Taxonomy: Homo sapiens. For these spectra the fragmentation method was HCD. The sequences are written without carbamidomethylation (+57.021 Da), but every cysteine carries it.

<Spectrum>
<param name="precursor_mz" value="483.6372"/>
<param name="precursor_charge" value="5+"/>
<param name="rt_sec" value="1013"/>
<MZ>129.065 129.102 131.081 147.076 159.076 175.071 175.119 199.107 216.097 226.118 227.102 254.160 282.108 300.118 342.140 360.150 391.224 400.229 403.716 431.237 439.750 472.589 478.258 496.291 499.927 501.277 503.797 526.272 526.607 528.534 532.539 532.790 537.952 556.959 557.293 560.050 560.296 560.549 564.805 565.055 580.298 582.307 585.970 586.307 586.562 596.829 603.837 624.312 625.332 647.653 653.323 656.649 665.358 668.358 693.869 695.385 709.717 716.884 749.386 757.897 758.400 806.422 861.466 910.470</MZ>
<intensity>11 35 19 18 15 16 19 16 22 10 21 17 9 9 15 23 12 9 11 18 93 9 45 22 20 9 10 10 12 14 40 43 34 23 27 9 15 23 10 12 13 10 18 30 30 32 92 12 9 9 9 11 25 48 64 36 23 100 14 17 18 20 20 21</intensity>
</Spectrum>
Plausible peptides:
1) SSGGAPSN[Deamidated]SGPQGHGEIHRVPTQR [95%]
Modified residues: deamidation on N8; Formula: C98H156N36O36; Calculated mass: 2413.1483 Da; Precursor error: +0.5 ppm; Matched intensity: 32%; Cleavages seen: 14 of 23
Assigned peaks:
  147.076 a(2)+
  175.071 b(2)+
  175.119 y(1)+
  226.118 int GAP
  282.108 int PSN[Deamidated]-H2O
  300.118 int PSN[Deamidated]
  342.140 b(5)-H2O+
  360.150 b(5)+
  501.277 y(4)+
  503.797 y(8)++
  537.952 y(14)+++
  556.959 y(15)+++
  557.293 y(15)+++ isotope
  585.970 y(16)+++
  586.307 y(16)+++ isotope
  596.829 y(10)++
  624.312 y(17)+++
  653.323 y(18)+++
  665.358 y(11)++
  693.869 y(12)++
  749.386 y(13)-NH3++
  757.897 y(13)++
  758.400 y(13)++ isotope
  806.422 y(14)++